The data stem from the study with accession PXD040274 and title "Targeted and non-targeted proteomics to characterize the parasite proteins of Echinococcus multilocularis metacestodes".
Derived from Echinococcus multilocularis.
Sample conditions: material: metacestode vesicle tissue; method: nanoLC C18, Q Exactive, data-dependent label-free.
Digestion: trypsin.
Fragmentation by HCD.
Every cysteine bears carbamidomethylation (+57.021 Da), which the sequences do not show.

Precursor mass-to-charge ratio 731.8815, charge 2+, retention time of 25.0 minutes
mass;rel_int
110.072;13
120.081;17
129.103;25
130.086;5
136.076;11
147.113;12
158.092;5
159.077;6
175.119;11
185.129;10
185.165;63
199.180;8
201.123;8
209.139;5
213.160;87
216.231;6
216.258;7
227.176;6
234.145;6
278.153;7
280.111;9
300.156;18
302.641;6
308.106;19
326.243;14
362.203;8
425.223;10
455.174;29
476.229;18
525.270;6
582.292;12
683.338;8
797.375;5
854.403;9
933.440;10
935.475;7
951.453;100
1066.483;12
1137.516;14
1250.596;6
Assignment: VLIADPGNTGYGASK, probability 99%
Formula: C64H103N17O22; Matched intensity: 75%; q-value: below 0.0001
Fragment matches: 129.103 = y(1)-H2O | 130.086 = y(1)-NH3 | 136.076 = Y immonium | 147.113 = y(1) | 159.077 = internal TG | 185.129 = internal IA | 185.165 = a(2) | 199.180 = internal LI-CO | 213.160 = b(2) | 227.176 = internal LI | 234.145 = y(2) | 300.156 = internal IAD | 326.243 = b(3) | 362.203 = y(4) | 476.229 = y(10)++ | 525.270 = y(5) | 582.292 = y(6) | 683.338 = y(7) | 797.375 = y(8) | 854.403 = y(9) | 933.440 = y(10)-H2O | 951.453 = y(10) | 1066.483 = y(11) | 1137.516 = y(12) | 1250.596 = y(13)